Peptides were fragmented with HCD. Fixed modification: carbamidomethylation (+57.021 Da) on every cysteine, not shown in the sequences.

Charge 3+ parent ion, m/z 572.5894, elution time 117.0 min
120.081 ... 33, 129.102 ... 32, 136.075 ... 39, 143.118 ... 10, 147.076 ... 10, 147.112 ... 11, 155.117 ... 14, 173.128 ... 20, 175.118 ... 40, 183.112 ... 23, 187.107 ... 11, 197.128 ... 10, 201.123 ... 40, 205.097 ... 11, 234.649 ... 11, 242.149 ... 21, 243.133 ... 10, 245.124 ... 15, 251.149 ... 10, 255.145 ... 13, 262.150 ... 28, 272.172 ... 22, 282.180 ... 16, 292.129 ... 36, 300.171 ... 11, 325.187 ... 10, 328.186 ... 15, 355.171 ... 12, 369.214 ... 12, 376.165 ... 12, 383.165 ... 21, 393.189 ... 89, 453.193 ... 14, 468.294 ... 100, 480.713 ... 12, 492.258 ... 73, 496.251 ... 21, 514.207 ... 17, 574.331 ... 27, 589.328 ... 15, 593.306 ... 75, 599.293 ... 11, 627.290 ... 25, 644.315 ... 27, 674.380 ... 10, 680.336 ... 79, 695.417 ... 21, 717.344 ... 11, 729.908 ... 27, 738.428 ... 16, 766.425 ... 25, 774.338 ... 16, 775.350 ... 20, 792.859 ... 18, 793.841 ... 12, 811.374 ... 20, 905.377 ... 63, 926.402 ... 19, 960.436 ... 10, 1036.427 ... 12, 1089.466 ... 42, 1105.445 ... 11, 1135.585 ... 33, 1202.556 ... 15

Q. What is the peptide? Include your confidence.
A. MGSTHIYDMSTVMSR
Confidence: near certain, 99%

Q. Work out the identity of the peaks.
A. 393.189 y_3, 680.336 y_6, 593.306 y_5, 492.258 y_4, 905.377 b_8, 1089.466 y_9, 201.123 int. TV, 175.118 y_1, 136.075 imm(Y), 262.150 y_2, 627.290 b_6, 183.112 int. TV-H2O, 383.165 int. GSTH, 173.128 int. TV-CO, 811.374 y_7, 926.402 y_8, 792.859 y_14(2+), 514.207 b_5, 245.124 y_2-NH3, 1202.556 y_10, 453.193 b_8(2+), 376.165 y_3-NH3, 1036.427 b_9, 1105.445 b_10-H2O, 599.293 a_6, 251.149 int. HI

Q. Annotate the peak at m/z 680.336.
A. Identity of m/z 680.336: y_6 - the last 6 residues (STVMSR), charge 1+.

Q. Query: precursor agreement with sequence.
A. Compared with the calculated m/z (572.5898), the error amounts to -0.8 ppm.